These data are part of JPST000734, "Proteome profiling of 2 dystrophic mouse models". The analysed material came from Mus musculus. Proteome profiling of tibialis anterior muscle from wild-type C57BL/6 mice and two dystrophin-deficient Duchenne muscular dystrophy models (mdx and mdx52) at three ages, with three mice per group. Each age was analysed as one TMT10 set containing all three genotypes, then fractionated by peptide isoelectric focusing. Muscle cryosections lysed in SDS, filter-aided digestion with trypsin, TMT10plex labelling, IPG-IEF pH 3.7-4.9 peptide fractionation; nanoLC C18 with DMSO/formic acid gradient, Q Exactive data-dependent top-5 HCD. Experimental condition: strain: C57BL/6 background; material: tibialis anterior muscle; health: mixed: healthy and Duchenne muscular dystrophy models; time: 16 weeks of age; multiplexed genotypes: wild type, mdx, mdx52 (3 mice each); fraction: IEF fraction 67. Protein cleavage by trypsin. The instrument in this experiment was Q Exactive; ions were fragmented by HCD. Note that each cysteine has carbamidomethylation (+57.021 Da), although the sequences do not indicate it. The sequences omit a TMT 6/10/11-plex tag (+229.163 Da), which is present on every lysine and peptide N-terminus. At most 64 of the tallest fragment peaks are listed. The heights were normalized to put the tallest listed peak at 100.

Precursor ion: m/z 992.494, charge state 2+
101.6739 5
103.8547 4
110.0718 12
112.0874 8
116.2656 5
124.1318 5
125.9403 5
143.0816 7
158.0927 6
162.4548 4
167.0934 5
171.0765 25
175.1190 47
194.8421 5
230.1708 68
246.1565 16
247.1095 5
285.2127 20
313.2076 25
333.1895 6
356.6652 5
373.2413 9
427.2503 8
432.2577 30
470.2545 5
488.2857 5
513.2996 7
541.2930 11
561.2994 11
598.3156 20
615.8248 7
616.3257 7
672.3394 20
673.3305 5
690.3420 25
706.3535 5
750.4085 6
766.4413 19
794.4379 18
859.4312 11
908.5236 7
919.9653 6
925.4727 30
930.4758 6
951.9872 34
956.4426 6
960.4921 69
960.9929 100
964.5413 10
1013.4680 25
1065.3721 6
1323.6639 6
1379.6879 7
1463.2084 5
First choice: M[+15.9949]NNGPVLGHEEEVGTR
Estimated probability: 0.99
Modifications: oxidation on M1
Molecular formula: C79[13C]4H135N24[15N]O29S
Explained intensity: 61%
Backbone bonds with an ion: 8 of 15
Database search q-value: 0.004
From protein: Type 2 lactosamine alpha-2,3-sialyltransferase (St3gal6, Q8VIB3)
Observed mass: 1982.973 Da
Order taken from the database: M1-N3, G4-L7, H9-E10, G14-T15
Marked peaks: 175.1190 -> y1 | 333.1895 -> y3 | 432.2577 -> y4 | 561.2994 -> y5 | 690.3420 -> y6 | 956.4426 -> y8 | 1013.4680 -> y9 | 1379.6879 -> y13 | 158.0927 -> y1-NH3 | 672.3394 -> y6-H2O | 427.2503 -> b2-CH4SO | 541.2930 -> b3-CH4SO | 598.3156 -> b4-CH4SO | 794.4379 -> b6-CH4SO | 964.5413 -> b8-CH4SO | 960.4921 -> precursor-CH4SO++ | 110.0718 -> imm(H) | 112.0874 -> imm(R-NH3) | 230.1708 -> cleaved tag | 960.9929 -> precursor-CH4SO++ isotope